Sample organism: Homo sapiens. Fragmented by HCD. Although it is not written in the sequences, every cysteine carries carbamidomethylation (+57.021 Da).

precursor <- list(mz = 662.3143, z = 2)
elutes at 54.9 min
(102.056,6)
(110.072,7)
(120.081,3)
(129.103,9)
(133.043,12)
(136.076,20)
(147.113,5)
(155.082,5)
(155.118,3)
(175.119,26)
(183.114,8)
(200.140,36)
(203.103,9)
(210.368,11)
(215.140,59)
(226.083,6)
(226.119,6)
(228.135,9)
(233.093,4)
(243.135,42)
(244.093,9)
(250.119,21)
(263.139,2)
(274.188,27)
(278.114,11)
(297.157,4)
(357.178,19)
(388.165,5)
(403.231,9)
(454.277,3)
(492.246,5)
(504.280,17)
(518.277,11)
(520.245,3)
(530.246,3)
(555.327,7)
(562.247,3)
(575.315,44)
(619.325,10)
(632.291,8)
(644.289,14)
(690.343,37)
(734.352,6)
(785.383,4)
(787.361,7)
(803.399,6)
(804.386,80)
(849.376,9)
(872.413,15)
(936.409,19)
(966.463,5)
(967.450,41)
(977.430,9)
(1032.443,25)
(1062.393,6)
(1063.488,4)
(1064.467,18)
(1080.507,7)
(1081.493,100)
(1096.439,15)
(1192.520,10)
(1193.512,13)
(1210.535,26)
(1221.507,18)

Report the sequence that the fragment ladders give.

Neutral precursor mass: 1322.614 Da, from m/z 662.3143 at charge 2+.

y series, read from the C-terminus, starting from water plus a proton (19.018):
y1 175.119: +156.101 = R
y2 274.188: +99.069 = V
y3 403.231: +129.043 = maybe E
y4 504.280: +101.049 = T
y5 575.315: +71.035 = A
y6 690.343: +115.028 = D
y7 804.386: +114.043 = N
y8 967.450: +163.064 = Y
y9 1081.493: +114.043 = N
y10 1210.535: +129.042 = E
From the end of the y ladder to the whole peptide (MH+): 113.09 = L/I

b series (read from the N-terminus; start 1.007, a proton):
b2 243.135: +242.128 = a gap that could be E + L/I, or K + N
b3 357.178: +114.043 = N
b4 520.245: +163.067 = Y

These steps get as far as LENYNDAT[gap 129.043]VR, leaving the gaps open. Each L may be isoleucine.

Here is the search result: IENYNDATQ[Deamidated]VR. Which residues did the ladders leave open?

Gap 129.043 -> Q[Deamidated] (129.043)
Its calculated mass is 1322.610 Da, and the precursor gives 1322.614.

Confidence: 0.99
Labelled peaks:
* 102.056 = E immonium
* 136.076 = Y immonium
* 175.119 = y1
* 215.140 = a2
* 226.083 = internal-EN-H2O
* 243.135 = b2
* 244.093 = internal-EN
* 250.119 = internal-NY-CO
* 274.188 = y2
* 278.114 = internal-NY
* 357.178 = b3
* 403.231 = y3
* 492.246 = a4
* 504.280 = y4
* 520.245 = b4
* 575.315 = y5
* 690.343 = y6
* 787.361 = y7-NH3
* 804.386 = y7
* 967.450 = y8
* 1063.488 = y9-H2O
* 1064.467 = y9-NH3
* 1081.493 = y9
* 1192.520 = y10-H2O
* 1193.512 = y10-NH3
* 1210.535 = y10